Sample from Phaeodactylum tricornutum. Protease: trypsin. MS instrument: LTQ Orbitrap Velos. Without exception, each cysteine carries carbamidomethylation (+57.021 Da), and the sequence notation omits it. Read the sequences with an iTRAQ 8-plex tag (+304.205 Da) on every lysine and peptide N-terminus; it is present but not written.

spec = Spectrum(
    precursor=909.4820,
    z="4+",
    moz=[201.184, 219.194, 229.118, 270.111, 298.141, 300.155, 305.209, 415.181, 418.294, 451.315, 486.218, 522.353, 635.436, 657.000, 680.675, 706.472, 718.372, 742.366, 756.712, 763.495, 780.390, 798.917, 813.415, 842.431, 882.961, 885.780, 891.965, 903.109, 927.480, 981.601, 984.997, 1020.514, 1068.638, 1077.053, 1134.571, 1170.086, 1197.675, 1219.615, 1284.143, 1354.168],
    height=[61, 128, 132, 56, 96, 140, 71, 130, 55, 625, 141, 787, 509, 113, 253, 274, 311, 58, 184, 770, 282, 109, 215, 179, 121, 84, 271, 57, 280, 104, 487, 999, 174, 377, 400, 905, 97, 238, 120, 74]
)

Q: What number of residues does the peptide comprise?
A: 29 amino acid residues.

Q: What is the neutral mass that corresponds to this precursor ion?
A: Applying (m/z − 1.00728) × 4 yields 3633.899 Da.

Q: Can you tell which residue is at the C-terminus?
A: That is lysine (K).

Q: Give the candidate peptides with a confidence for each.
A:
- LFDYDTVTSHLSVADAIDAVESAFGALAK (high, 99%)

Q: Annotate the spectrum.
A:
b16^2 1020.51
b19^2 1170.09
y2 522.35
y5 763.50
y1 451.32
y3 635.44
b15^2 985.00
b18^2 1134.57
b17^2 1077.05
b14^2 927.48
y4 706.47
b13^2 891.97
b20^2 1219.62
b12^2 842.43
y8 1068.64
internal DAI 300.16
internal ID 229.12
internal DAID 415.18
b13-H2O^2 882.96
b21^2 1284.14
b11^2 798.92
y7 981.60
y9 1197.68
b23-H2O^2 1354.17
b10^2 742.37
b1 418.29

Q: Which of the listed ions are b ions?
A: b1, b10, b11, b12, b13, b14, b15, b16, b17, b18, b19, b20 and b21.

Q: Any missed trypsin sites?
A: No site was missed.